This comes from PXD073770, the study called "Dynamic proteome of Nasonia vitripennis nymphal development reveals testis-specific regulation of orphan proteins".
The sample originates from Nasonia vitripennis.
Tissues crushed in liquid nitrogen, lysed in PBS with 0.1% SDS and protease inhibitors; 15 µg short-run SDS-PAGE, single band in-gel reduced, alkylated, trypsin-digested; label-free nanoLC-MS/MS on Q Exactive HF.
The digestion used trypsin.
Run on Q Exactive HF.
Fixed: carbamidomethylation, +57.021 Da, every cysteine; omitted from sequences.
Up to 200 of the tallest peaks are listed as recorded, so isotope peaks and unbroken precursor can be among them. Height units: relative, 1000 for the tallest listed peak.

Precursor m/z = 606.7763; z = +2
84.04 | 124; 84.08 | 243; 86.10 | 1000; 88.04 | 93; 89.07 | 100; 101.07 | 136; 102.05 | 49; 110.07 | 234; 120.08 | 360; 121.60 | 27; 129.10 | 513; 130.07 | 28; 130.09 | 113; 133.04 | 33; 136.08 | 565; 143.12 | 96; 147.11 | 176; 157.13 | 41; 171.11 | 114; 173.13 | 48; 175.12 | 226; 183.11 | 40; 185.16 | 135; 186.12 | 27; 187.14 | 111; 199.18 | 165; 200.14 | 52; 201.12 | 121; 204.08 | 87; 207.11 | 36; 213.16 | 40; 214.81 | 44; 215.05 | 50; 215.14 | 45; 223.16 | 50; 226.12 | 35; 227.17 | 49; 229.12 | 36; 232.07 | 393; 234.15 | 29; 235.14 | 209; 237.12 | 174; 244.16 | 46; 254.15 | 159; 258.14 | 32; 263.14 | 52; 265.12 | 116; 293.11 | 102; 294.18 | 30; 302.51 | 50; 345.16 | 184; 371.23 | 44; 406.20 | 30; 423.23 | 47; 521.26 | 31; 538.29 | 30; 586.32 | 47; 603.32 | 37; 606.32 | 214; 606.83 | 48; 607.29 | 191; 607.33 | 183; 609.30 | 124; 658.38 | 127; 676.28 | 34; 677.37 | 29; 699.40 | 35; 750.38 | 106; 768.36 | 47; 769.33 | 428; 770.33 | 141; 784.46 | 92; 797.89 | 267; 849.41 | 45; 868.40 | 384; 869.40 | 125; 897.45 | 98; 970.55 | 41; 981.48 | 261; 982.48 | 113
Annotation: 175.12 [y1 +R], 423.23 [y3 +TF], 609.30 [y5 +AD], 769.33 [y6 +C], 868.40 [y7 +V], 981.48 [y8 +L], 232.07 [b2 +AC], 345.16 [b3 +L], 204.08 [a2], 86.10 [L/I immonium], 88.04 [D immonium], 120.08 [F immonium], 133.04 [C(cam) immonium], 770.33 [y6 iso1], 869.40 [y7 iso1], 982.48 [y8 iso1]
Matches:
1. ACLVCADTFR - secure, 99%
Elemental formula: C50H81N15O16S2
Intensity explained: 38%
Backbone bonds with an ion: 6 of 9
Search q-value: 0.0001
Protein: Signal recognition particle 54 kDa protein (A0A7M7QI41)
Location: 132-141
Order taken from the database: A1-C2, A6-D7, T8-F9